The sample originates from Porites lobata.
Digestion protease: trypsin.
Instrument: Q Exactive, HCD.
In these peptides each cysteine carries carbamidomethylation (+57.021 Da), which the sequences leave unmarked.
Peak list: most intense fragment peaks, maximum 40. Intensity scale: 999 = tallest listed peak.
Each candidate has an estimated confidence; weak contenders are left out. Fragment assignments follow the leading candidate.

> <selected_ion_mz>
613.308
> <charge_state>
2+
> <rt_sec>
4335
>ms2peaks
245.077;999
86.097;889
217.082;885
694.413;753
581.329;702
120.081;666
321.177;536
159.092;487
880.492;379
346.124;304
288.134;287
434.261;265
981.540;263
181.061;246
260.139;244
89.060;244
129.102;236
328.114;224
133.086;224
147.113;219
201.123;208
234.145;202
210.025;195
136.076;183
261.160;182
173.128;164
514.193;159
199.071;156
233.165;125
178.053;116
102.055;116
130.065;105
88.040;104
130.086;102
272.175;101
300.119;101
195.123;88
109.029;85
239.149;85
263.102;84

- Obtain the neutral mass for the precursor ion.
  Multiplying (m/z − 1.00728) by 2 gives a neutral mass of 1224.601 Da.

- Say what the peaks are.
  147.113 = y1, 234.145 = y2, 321.177 = y3, 434.261 = y4, 581.329 = y5, 694.413 = y6, 880.492 = y7, 981.540 = y8, 245.077 = b2, 346.124 = b3, 129.102 = y1-H2O, 130.086 = y1-NH3, 328.114 = b3-H2O, 514.193 = b4-H2O, 88.040 = a1, 217.082 = a2, 173.128 = int(LS-CO), 201.123 = int(LS), 233.165 = int(IF-CO), 260.139 = int(TW-CO), 261.160 = int(IF), 288.134 = int(TW), 86.097 = L/I immonium, 102.055 = E immonium, 120.081 = F immonium, 159.092 = W immonium

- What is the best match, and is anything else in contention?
  DETWIFLSSK
Confidence: 0.99
Alternative assignments: n/a

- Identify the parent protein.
  GDP-L-fucose synthase (PLOB_00002800, A0ABN8N8F4), residues 32 to 41; number of other genes with the same peptide: 1.